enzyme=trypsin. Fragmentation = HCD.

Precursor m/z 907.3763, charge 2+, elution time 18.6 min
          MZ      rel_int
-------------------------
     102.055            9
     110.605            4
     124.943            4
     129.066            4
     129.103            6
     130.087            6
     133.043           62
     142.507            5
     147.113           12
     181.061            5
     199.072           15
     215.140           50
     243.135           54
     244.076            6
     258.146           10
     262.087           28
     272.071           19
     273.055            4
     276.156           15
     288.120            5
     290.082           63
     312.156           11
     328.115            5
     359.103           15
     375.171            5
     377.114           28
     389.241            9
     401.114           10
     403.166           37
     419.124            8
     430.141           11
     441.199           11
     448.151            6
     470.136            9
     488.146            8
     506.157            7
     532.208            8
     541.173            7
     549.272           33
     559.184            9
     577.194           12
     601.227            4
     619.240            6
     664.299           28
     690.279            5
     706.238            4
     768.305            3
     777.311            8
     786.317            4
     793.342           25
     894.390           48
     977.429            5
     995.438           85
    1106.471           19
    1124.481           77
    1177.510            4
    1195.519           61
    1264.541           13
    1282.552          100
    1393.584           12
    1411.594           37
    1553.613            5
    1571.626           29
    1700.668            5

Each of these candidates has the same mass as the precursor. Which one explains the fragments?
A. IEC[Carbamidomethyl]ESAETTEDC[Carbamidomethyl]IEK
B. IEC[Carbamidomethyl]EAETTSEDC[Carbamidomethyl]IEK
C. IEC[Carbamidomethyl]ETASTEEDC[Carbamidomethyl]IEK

A fits best. Matched b and y ion counts: 20 for A, 14 for B and 14 for C.

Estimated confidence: 0.99
Matched peaks: y11 = 1282.55 | y8 = 995.44 | y9 = 1124.48 | internal EC[Carbamidomethyl] = 290.08 | imm C(cam) = 133.04 | y10 = 1195.52 | b2 = 243.14 | a2 = 215.14 | y7 = 894.39 | b3 = 403.17 | y12 = 1411.59 | y4 = 549.27 | y13 = 1571.63 | internal C[Carbamidomethyl]ES = 377.11 | y5 = 664.30 | internal EC[Carbamidomethyl]-CO = 262.09 | y6 = 793.34 | internal EC[Carbamidomethyl]-H2O = 272.07 | y9-H2O = 1106.47 | internal C[Carbamidomethyl]ES-H2O = 359.10 | y2 = 276.16 | y11-H2O = 1264.54 | y1 = 147.11 | y12-H2O = 1393.58 | internal EC[Carbamidomethyl]E-H2O = 401.11 | y2-H2O = 258.15 | y3 = 389.24 | imm E = 102.06 | b4 = 532.21 | y13-H2O^2 = 777.31 | internal EC[Carbamidomethyl]E = 419.12 | internal EC[Carbamidomethyl]ES = 506.16 | internal C[Carbamidomethyl]ESA = 448.15 | y1-NH3 = 130.09 | y1-H2O = 129.10 | b5 = 619.24 | y8-H2O = 977.43 | a3 = 375.17 | b6 = 690.28 | y14 = 1700.67 | internal ESA = 288.12 | y13-H2O = 1553.61 | y10-H2O = 1177.51 | y13^2 = 786.32 | b5-H2O = 601.23